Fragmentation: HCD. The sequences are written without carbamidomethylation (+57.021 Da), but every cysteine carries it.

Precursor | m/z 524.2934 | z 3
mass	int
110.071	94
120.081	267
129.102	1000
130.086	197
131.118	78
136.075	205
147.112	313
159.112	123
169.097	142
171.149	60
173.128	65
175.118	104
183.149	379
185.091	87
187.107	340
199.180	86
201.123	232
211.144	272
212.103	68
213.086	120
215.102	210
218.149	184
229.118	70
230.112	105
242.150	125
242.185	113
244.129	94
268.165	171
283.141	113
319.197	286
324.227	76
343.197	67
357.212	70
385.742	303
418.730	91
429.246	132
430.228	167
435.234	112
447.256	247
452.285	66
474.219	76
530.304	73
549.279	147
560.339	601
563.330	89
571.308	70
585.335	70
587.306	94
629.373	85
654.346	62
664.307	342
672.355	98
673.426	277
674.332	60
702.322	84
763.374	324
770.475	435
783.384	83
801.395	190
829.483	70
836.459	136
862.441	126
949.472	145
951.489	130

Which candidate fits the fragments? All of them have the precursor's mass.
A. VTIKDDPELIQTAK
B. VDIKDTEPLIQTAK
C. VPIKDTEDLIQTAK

Option B. Counting the matched b and y ions gives 8 for A, 12 for B and 6 for C.

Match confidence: firm, 99%
Peak annotations: y1-H2O at 129.10, y1-NH3 at 130.09, y1 at 147.11, int(PL-CO) at 183.15, a2 at 187.11, y2-NH3 at 201.12, int(PL) at 211.14, int(QT-H2O) at 212.10, b2 at 215.10, y2 at 218.15, int(DI) at 229.12, int(QT) at 230.11, int(IQ) at 242.15, int(IK) at 242.19, int(KD) at 244.13, y3 at 319.20, int(PLI) at 324.23, int(IQT) at 343.20, int(DIK) at 357.21, y7++ at 385.74, y4-H2O at 429.25, y4-NH3 at 430.23, y4 at 447.26, int(PLIQ) at 452.29, int(KDTE) at 474.22, y5 at 560.34, b5 at 571.31, b6-H2O at 654.35, b6 at 672.36, y6 at 673.43, y7 at 770.48, b7-H2O at 783.38, b7 at 801.40